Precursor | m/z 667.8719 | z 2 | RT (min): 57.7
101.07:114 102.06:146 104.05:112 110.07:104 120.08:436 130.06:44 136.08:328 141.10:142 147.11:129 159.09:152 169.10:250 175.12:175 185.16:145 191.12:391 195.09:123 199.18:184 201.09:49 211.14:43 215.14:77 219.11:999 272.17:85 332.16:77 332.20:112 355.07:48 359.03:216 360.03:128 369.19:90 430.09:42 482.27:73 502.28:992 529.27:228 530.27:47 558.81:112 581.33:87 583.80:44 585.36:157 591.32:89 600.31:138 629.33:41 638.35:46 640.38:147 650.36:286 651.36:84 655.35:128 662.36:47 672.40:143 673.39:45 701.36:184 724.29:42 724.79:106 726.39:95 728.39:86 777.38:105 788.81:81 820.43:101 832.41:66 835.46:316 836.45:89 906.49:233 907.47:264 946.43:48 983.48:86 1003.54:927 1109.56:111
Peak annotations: immonium E at 102.06; immonium F at 120.08; immonium Y at 136.08; internal PA-CO at 141.10; y1 at 147.11; internal PA at 169.10; a2 at 191.12; internal LP at 211.14; b2 at 219.11; internal PAY at 332.16; b3 at 332.20; b5-H2O at 482.27; y9^2 at 502.28; y10^2 at 558.81; y5 at 585.36; internal PAYSPI at 629.33; y6 at 672.40; y7 at 835.46; y8 at 906.49; y9 at 1003.54
Suggested sequence: AFLPAYSPIVEK
Estimated confidence: 0.99
Elemental formula: C65H99N13O17
Monoisotopic mass: 1333.7282 Da
Mass error: +0.8 ppm
Share of listed intensity explained: 56%
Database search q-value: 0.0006
Source protein: Oxygen-dependent coproporphyrinogen-III oxidase (hemF, P72848)
Position in protein: 246-257
Species: Synechocystis sp.
Stretches of unproven order: A1-F2, P8-E11

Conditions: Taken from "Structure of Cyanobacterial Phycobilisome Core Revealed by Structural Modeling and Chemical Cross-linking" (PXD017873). Sample species: Synechocystis sp. PCC 6803 substr. GT-S. Protease: trypsin. Data were collected on Q Exactive HF.